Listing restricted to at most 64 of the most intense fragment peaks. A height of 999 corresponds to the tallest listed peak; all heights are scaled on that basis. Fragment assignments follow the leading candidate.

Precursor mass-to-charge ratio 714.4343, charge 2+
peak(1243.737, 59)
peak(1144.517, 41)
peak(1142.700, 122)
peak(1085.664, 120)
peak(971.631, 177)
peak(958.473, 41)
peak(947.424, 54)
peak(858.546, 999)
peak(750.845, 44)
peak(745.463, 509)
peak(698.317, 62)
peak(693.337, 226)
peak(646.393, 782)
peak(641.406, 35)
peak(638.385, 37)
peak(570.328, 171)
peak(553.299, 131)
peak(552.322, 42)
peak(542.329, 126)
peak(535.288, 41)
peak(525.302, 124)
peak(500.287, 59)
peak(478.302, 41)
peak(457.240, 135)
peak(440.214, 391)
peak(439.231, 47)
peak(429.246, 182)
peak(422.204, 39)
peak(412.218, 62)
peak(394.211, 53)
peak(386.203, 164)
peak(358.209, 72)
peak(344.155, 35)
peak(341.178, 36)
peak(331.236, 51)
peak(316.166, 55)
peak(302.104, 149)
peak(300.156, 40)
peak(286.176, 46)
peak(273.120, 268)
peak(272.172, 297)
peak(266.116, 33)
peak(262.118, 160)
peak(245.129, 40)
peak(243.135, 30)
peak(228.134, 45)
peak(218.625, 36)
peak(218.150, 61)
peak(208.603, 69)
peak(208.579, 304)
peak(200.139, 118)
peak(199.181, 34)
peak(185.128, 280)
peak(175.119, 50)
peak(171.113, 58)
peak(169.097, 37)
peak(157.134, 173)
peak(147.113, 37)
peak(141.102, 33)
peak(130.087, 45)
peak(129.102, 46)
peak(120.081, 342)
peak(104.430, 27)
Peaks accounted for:
120.08	F immonium
129.10	y1-H2O
130.09	y1-NH3
141.10	int. PA-CO
147.11	y1
157.13	a2
169.10	int. PA
185.13	b2
200.14	y2-H2O
218.15	y2
228.13	int. NI
273.12	int. TGN
286.18	b3
316.17	int. PAF
331.24	y3
344.16	int. ATGN
386.20	int. TGNI
429.25	a5
439.23	b5-H2O
440.21	b5-NH3
457.24	b5
478.30	y4
500.29	int. PAFLA
542.33	a6
552.32	b6-H2O
553.30	b6-NH3
570.33	b6
646.39	y6
745.46	y7
858.55	y8
971.63	y9
1085.66	y10
1142.70	y11
1243.74	y12
What it could be:
#1 LATGNIIVPAFLAK	0.99
Mods: none; Calculated monoisotopic mass: 1426.8548 Da; Share of listed intensity explained: 72%; Bonds covered: 11 of 13; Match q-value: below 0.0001; Taxon: Liquorilactobacillus hordei

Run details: Conditions of this sample: organism: Liquorilactobacillus hordei; strain: TMW 1.1822; material: whole culture cells; treatment: none (single culture); time: 10 hour; medium: water kefir medium. The digestion used trypsin. Spectra were acquired by HCD fragmentation; the instrument was Q Exactive HF.